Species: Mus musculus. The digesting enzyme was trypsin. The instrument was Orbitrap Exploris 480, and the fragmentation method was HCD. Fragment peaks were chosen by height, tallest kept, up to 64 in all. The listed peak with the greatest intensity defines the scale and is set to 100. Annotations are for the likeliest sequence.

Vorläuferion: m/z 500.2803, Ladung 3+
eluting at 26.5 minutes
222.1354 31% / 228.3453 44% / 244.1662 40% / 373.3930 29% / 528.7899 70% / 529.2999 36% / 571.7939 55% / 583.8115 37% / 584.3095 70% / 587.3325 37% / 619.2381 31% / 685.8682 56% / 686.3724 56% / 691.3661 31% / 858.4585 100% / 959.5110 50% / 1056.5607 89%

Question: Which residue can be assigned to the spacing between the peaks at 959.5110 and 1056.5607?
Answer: Gap: 97.0497 | Match: proline (P) | Residue mass: 97.0528

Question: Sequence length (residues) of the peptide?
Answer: 13 amino acid residues.

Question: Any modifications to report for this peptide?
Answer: No, nothing to report.

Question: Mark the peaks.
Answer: y2 (244.1662) | y7 (858.4585) | y8 (959.5110) | y9 (1056.5607) | y9++ (528.7899) | y12++ (685.8682) | b4++ (222.1354) | b10++ (571.7939) | y10-H2O++ (583.8115) | y10-NH3++ (584.3095) | y12++ isotope (686.3724)

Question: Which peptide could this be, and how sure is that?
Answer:
1. KSVQPTSEERIPK, 0.99